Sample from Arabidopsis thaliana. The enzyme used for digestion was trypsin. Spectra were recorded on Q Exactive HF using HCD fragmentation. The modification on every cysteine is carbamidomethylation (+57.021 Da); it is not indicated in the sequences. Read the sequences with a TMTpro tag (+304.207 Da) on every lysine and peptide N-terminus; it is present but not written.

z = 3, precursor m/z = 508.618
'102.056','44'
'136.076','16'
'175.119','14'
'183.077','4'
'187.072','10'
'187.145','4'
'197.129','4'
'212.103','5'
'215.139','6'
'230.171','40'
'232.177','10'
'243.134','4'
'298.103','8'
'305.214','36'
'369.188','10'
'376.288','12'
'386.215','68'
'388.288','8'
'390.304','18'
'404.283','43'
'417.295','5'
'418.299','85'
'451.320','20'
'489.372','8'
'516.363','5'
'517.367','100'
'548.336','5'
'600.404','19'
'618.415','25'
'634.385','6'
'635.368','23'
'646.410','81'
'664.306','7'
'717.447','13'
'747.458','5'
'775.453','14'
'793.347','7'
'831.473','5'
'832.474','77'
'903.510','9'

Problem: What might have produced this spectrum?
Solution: IVTIEYDPNR (0.99)

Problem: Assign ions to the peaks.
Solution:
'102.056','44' immonium E
'136.076','16' immonium Y
'175.119','14' y1
'183.077','4' ?
'187.072','10' ?
'187.145','4' internal TI-CO
'197.129','4' internal TI-H2O
'212.103','5' internal PN
'215.139','6' internal TI
'230.171','40' ?
'232.177','10' ?
'243.134','4' internal IE
'298.103','8' ?
'305.214','36' cleaved tag
'369.188','10' y3-NH3
'376.288','12' ?
'386.215','68' y3
'388.288','8' ?
'390.304','18' a1
'404.283','43' ?
'417.295','5' ?
'418.299','85' b1
'451.320','20' ?
'489.372','8' a2
'516.363','5' ?
'517.367','100' b2
'548.336','5' ?
'600.404','19' b3-H2O
'618.415','25' b3
'634.385','6' ?
'635.368','23' ?
'646.410','81' ?
'664.306','7' y5
'717.447','13' ?
'747.458','5' ?
'775.453','14' ?
'793.347','7' y6
'831.473','5' ?
'832.474','77' ?
'903.510','9' ?

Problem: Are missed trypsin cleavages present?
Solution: No.